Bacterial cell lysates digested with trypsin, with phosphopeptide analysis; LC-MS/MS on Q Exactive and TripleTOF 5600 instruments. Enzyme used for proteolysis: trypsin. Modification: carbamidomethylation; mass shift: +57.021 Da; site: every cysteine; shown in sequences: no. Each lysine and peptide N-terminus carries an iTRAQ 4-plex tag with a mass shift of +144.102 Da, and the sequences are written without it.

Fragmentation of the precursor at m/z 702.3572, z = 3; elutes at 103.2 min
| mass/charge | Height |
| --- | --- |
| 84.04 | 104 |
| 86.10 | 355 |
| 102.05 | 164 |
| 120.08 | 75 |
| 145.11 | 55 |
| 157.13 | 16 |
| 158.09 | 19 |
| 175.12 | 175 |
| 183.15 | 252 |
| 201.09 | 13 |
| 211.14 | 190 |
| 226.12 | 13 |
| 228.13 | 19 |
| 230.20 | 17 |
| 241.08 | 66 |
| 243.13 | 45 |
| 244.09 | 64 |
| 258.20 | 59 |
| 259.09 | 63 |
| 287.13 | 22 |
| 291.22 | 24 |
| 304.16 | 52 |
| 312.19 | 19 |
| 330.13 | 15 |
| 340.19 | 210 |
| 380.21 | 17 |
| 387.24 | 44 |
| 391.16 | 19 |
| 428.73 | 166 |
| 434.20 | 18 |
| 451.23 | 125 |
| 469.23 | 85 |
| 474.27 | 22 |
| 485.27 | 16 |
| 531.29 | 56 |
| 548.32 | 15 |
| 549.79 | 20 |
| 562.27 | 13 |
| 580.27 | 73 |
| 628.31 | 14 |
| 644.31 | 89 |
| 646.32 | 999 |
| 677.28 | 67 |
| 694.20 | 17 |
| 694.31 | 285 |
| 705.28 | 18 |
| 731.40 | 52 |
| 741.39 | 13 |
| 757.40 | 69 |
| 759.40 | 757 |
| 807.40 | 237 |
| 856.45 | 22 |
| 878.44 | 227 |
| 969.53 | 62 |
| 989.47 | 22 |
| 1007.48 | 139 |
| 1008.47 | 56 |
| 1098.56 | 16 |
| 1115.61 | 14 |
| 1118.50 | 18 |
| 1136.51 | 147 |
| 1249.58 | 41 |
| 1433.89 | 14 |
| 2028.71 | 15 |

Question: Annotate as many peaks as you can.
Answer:
175.12,y1 +R
304.16,y2 +E
451.23,y3 +F
226.12,y3++
580.27,y4 +E
694.31,y5 +N
807.40,y6 +L
878.44,y7 +A
1007.48,y8 +E
1136.51,y9 +E
1249.58,y10 +L
258.20,b1 +L
387.24,b2 +E
474.27,b3 +S
531.29,b4 +G
646.32,b5 +D
759.40,b6 +L
856.45,b7 +P
969.53,b8 +L
158.09,y1-NH3
287.13,y2-NH3
434.20,y3-NH3
677.28,y5-NH3
989.47,y8-H2O
1118.50,y9-H2O
628.31,b5-H2O
741.39,b6-H2O
230.20,a1
731.40,a6
183.15,int. LP-CO
201.09,int. EA
211.14,int. LP
228.13,int. LN
241.08,int. EE-H2O
243.13,int. LE
244.09,int. NE
259.09,int. EE
330.13,int. EEA
340.19,int. PLE
391.16,int. NEF
469.23,int. PLEE
84.04,immonium E-H2O
86.10,immonium L/I
102.05,immonium E
120.08,immonium F

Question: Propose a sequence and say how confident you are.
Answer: LESGDLPLEEALNEFER
Conf.: very strong, 99%
Other contenders: -

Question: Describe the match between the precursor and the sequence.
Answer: Computed m/z 702.3555, giving +2.4 ppm error.

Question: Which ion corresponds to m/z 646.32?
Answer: Ion b5 is the peak at m/z 646.32: the first 5 residues (LESGD), charge 1+.

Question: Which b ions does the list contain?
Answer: b1, b2, b3, b4, b5, b6, b7 and b8.

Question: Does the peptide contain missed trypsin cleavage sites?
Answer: Missed cleavages: none.